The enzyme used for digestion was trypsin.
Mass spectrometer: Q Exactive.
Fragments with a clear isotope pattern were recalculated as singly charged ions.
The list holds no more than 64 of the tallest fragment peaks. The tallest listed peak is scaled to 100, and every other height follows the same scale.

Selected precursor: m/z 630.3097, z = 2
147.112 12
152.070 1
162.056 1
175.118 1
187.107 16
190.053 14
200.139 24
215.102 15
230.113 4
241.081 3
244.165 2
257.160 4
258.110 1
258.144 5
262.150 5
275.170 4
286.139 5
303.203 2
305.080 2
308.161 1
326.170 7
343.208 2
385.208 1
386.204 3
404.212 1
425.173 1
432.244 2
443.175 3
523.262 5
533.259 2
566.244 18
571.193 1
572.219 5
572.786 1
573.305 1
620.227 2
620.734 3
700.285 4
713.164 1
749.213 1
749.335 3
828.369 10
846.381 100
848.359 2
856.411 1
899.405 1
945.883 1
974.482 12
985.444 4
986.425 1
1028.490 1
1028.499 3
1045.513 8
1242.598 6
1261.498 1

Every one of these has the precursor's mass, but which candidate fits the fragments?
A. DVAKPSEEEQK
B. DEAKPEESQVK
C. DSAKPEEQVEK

DVAKPSEEEQK, listed as A. Totals of matched b and y ions: 13 for A, 2 for B and 2 for C.

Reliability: secure, 99%
Ions assigned: 147.112 = y1, 187.107 = a2, 200.139 = internal-AK, 215.102 = b2, 230.113 = internal-EQ-CO, 257.160 = y2-H2O, 258.110 = internal-EQ, 258.144 = a3, 275.170 = y2, 286.139 = b3, 386.204 = y3-H2O, 404.212 = y3, 443.175 = internal-PSEE, 523.262 = y9²⁺, 533.259 = y4, 572.219 = internal-PSEEE, 749.335 = y6, 828.369 = y7-H2O, 846.381 = y7, 856.411 = b8, 974.482 = y8, 985.444 = b9, 1028.490 = y9-NH3, 1045.513 = y9